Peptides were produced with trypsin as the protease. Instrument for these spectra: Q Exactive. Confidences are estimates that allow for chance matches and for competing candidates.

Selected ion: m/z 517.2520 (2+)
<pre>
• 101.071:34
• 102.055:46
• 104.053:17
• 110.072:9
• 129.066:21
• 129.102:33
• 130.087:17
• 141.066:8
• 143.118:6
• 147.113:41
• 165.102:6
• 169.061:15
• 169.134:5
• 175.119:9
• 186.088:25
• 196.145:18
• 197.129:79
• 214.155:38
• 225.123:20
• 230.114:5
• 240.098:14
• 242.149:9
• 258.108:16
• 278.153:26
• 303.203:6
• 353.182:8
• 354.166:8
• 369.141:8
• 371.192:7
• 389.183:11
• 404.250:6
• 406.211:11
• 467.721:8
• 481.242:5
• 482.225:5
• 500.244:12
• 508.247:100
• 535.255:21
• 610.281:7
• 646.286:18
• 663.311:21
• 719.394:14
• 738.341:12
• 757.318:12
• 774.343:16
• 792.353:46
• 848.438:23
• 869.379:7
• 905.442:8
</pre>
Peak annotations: a(1) at 101.071 | imm E at 102.055 | imm M at 104.053 | y(1)-18 at 129.102 | y(1)-17 at 130.087 | y(1) at 147.113 | a(2) at 214.155 | b(2)-17 at 225.123 | internal-EQ-28 at 230.114 | internal-EQ-18 at 240.098 | b(2) at 242.149 | internal-EQ at 258.108 | y(2) at 278.153 | b(3)-18 at 353.182 | b(3)-17 at 354.166 | b(3) at 371.192 | y(3)-17 at 389.183 | y(3) at 406.211 | b(4)-18 at 481.242 | b(4)-17 at 482.225 | p-18^2+ at 508.247 | y(4) at 535.255 | b(5)-18 at 610.281 | y(5)-17 at 646.286 | y(5) at 663.311 | b(6)-18 at 738.341 | y(6)-18 at 774.343 | y(6) at 792.353 | b(7)-18 at 869.379 | y(7) at 905.442
Interpretation: QLEQEQMK
Estimated probability: 99%
Chemical formula: C42H72N12O16S
Share of listed intensity explained: 68%
Cleavages seen: 7 of 7
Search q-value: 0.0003
Precursor neutral mass: 1032.489 Da
Order not shown by the fragments: none